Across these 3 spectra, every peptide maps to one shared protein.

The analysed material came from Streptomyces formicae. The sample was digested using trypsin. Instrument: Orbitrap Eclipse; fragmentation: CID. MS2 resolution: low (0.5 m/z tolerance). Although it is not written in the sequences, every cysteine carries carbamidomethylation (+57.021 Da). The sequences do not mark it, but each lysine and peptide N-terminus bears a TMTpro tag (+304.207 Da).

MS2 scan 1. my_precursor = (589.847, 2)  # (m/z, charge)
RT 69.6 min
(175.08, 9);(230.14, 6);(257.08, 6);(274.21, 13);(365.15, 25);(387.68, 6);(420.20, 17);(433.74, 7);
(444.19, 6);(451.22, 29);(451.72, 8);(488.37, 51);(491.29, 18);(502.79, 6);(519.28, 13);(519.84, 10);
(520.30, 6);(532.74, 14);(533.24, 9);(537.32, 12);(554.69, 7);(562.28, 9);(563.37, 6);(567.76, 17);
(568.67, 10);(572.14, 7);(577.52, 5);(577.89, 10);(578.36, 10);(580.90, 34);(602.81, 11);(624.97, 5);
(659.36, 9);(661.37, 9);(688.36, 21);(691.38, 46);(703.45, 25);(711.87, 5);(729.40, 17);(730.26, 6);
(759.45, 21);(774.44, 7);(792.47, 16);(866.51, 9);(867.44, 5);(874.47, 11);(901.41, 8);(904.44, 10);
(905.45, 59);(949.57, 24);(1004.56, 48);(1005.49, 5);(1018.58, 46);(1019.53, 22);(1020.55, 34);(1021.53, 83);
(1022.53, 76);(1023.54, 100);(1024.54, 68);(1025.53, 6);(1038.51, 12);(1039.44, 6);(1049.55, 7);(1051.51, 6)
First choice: WAETIVR
Estimated probability: 99%
Assignments: 905.45: b5, 488.37: y4, 1004.56: b6, 691.38: b3, 580.90: precursor-18^2, 688.36: y6, 491.29: b1, 792.47: b4, 274.21: y2, 175.08: y1, 562.28: b2, 774.44: b4-18, 257.08: y2-17, 1005.49: b6 13C

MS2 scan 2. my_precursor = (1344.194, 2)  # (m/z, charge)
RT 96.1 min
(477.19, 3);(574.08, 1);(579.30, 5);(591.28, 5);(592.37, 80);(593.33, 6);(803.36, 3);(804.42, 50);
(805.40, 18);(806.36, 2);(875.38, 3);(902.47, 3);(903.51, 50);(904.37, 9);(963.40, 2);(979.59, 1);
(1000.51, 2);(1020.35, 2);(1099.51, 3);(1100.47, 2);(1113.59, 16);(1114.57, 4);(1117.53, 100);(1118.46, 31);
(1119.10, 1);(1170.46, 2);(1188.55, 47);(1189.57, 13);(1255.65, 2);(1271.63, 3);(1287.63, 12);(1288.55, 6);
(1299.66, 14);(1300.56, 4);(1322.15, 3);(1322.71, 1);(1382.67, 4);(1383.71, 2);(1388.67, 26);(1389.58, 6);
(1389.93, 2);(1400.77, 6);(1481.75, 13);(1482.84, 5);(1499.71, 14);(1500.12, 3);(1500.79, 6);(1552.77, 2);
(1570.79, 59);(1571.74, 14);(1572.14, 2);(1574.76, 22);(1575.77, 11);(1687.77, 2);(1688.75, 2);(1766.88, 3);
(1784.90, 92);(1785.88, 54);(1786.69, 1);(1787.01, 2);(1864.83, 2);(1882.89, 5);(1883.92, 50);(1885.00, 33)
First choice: ATDPDVPIWTVAPGGTPEFWAR
Estimated probability: 99%
Assignments: 1117.53: y10, 1784.90: y16, 592.37: b3, 1570.79: b12, 1785.88: y16 13C, 804.42: b5, 1883.92: y17, 903.51: b6, 1188.55: y11, 1885.00: y17 13C, 1118.46: y10 13C, 1388.67: y13, 1574.76: y14, 805.40: y6, 1113.59: b8, 1499.71: b11, 1571.74: b12 13C, 1299.66: b9, 1189.57: y11 13C, 1481.75: b11-18, 1287.63: y12, 1575.77: y14 13C, 904.37: b6 13C, 1288.55: y12 13C, 1389.58: y13 13C, 593.33: b3 13C, 1400.77: b10, 579.30: y4, 1482.84: b11-18 13C, 1882.89: b16, 1382.67: b10-18, 1114.57: b8 13C, 1300.56: b9 13C, 1766.88: y16-18, 477.19: b2, 1099.51: y10-18, 1271.63: a9, 875.38: a6, 1020.35: y9, 1552.77: b12-18, 806.36: y6 13C, 963.40: y8, 1864.83: b16-18, 1687.77: y15, 1688.75: y15 13C, 1000.51: b7

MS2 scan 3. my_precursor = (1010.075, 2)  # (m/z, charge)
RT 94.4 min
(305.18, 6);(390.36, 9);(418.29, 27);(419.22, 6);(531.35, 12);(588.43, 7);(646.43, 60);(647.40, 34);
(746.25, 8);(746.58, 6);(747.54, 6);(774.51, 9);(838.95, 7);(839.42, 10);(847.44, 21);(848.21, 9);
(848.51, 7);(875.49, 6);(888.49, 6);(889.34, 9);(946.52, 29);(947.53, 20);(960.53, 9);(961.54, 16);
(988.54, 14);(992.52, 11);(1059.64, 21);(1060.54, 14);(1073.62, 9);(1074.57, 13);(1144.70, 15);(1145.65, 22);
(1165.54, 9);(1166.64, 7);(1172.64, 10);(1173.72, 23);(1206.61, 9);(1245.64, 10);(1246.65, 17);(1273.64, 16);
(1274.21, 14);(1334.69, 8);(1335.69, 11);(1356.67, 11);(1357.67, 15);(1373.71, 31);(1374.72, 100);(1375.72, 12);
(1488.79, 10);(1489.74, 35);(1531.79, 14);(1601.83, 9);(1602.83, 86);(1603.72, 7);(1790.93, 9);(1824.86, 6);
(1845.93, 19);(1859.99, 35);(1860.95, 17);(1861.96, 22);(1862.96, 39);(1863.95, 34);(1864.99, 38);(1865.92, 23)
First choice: ILDQTALLTSAVAGADR
Estimated probability: 99%
Assignments: 646.43: b3, 1373.71: y14, 946.52: b6, 418.29: b1 or y4, 1059.64: b7, 847.44: y9, 947.53: b6 13C, 1273.64: b9, 1144.70: y12, 1060.54: b7 13C, 531.35: b2, 1356.67: y14-17, 1488.79: y15, 1245.64: y13, 1172.64: b8, 390.36: a1, 1073.62: y11, 960.53: y10, 1601.83: y16, 774.51: b4, 746.25: y8, 588.43: y6, 875.49: b5

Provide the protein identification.
Mycothiol-dependent maleylpyruvate isomerase metal-binding domain-containing protein (KY5_7816, A0A291QMW9).

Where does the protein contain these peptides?
ILDQTALLTSAVAGADR (64-80), WAETIVR (105-111), ATDPDVPIWTVAPGGTPEFWAR (154-175).

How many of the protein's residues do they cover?
46 of 317 residues covered (15%).